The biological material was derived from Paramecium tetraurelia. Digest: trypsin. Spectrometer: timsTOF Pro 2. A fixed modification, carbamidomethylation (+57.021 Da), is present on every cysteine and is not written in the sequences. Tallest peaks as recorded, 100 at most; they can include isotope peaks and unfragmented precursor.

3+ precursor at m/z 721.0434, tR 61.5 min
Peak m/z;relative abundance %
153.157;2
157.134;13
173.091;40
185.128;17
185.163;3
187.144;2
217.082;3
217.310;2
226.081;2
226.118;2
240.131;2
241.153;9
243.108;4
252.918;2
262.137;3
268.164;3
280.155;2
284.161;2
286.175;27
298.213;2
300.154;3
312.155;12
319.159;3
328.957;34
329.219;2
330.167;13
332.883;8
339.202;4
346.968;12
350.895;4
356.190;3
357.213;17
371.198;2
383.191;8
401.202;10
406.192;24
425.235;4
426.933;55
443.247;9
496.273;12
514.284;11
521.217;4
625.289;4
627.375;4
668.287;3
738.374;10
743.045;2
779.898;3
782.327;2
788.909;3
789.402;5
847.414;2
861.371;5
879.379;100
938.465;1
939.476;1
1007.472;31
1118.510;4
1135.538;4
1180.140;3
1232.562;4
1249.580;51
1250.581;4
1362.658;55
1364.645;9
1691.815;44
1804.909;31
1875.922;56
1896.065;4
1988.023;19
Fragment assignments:
157.134	int AI-CO
173.091	b2
185.128	int AI
217.082	int DT
243.108	int NQ
262.137	y2
268.164	b3-H2O
286.175	b3
298.213	int IAI
300.154	int AID
312.155	int IDT-H2O
319.159	y3
329.219	a4
330.167	int IDT
339.202	b4-H2O
356.190	int INQ
357.213	b4
401.202	int AIDT
406.192	y4
443.247	int IDTI
521.217	y5
625.289	y11^2
668.287	y6
738.374	y13^2
779.898	y14-H2O^2
782.327	y7
788.909	y14^2
861.371	y8-H2O
879.379	y8
938.465	y17^2
1007.472	y9
1118.510	y10-NH3
1135.538	y10
1232.562	y11-NH3
1249.580	y11
1250.581	y11 13C
1362.658	y12
1691.815	y15
1804.909	y16
1875.922	y17
ID: TAIAIDTIINQKPNFDSGDK, probability 99%
Mods: none
Theoretical neutral mass: 2160.1063 Da
Cleavages seen: 17 of 19
Order taken from the database: T1-A2, D19-K20